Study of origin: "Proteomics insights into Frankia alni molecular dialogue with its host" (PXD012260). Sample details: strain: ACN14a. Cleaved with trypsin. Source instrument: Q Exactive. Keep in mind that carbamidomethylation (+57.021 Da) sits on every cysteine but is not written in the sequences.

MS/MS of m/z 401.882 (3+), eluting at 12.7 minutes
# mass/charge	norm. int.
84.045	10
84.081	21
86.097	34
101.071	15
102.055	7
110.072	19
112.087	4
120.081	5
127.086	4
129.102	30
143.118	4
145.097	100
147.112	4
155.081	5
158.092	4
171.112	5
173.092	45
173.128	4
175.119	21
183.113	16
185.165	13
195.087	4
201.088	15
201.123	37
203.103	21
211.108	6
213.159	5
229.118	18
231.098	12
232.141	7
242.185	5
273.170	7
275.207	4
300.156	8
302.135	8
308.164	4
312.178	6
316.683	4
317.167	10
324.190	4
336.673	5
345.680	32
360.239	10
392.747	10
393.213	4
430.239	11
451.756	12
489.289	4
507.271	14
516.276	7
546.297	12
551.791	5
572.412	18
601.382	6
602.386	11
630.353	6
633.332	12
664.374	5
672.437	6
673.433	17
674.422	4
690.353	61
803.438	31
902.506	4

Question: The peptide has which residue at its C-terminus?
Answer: Arginine (R).

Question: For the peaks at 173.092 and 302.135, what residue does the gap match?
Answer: The two peaks differ by 129.043; this matches glutamate (E), residue mass 129.043.

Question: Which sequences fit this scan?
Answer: TAEVLGSGEKGR (99%)

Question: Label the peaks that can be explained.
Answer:
* 175.119 = y1
* 232.141 = y2
* 360.239 = y3
* 546.297 = y5
* 633.332 = y6
* 317.167 = y6 2+
* 690.353 = y7
* 345.680 = y7 2+
* 803.438 = y8
* 902.506 = y9
* 451.756 = y9 2+
* 516.276 = y10 2+
* 551.791 = y11 2+
* 173.092 = b2
* 302.135 = b3
* 158.092 = y1-NH3
* 308.164 = y6-H2O 2+
* 336.673 = y7-H2O 2+
* 393.213 = y8-H2O 2+
* 507.271 = y10-H2O 2+
* 155.081 = b2-H2O
* 145.097 = a2
* 143.118 = int LG-CO
* 171.112 = int LG
* 185.165 = int VL-CO
* 201.088 = int AE
* 201.123 = int EV-CO
* 211.108 = int EV-H2O
* 213.159 = int VL
* 229.118 = int EV
* 300.156 = int AEV
* 84.045 = imm. E-H2O
* 84.081 = imm. K-NH3
* 86.097 = imm. L/I
* 102.055 = imm. E
* 112.087 = imm. R-NH3

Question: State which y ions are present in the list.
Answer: y1, y2, y3, y5, y6, y7, y8, y9, y10 and y11.

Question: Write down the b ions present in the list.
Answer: b2 and b3.

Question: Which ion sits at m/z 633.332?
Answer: You are looking at y6 at m/z 633.332, which corresponds to the last 6 residues (SGEKGR), charge 1+.